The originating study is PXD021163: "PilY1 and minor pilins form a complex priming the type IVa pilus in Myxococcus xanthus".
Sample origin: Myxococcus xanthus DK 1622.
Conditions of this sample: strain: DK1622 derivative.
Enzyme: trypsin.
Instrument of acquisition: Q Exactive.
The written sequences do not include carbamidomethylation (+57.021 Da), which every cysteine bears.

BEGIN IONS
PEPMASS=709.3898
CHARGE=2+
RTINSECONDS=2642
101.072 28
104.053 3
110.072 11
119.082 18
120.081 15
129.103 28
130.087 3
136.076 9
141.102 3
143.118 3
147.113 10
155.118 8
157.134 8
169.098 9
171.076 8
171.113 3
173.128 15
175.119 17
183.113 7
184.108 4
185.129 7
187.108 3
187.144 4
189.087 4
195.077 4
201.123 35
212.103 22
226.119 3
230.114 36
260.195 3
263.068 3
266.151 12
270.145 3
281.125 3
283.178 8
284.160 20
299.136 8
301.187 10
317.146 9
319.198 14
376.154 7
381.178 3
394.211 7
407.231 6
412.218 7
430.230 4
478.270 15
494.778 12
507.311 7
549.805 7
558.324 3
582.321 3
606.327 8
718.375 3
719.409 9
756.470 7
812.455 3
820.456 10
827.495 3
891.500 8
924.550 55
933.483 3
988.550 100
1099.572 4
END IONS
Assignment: ISTQPATLQAM[Oxidation]LK
Confidence: 99%
Runners-up: none in contention
Modifications: oxidation on M11; Precursor error: +0.3 ppm; Explained intensity: 72%; Bond coverage: 10 of 12; Residues the ladder does not order: I1-S2, T3-Q4
Marked peaks: imm Q = 101.072, imm M = 104.053, y1-H2O = 129.103, y1-NH3 = 130.087, PA-CO internal = 141.102, y1 = 147.113, PA internal = 169.098, ST-H2O internal = 171.076, a2 = 173.128, b2-H2O = 183.113, ST internal = 189.087, b2 = 201.123, TQ-H2O internal = 212.103, QP internal = 226.119, TQ internal = 230.114, y2 = 260.195, PAT internal = 270.145, b3-H2O = 284.160, STQ-H2O internal = 299.136, STQ internal = 317.146, y3 = 407.231, b4-H2O = 412.218, b4 = 430.230, y4 = 478.270, y9²⁺ = 494.778, y10-H2O²⁺ = 549.805, PATLQA internal = 582.321, y5 = 606.327, y6 = 719.409, b8 = 812.455, y7 = 820.456, y8-CH4SO = 827.495, y8 = 891.500, y9-CH4SO = 924.550, y9 = 988.550, y10-NH3 = 1099.572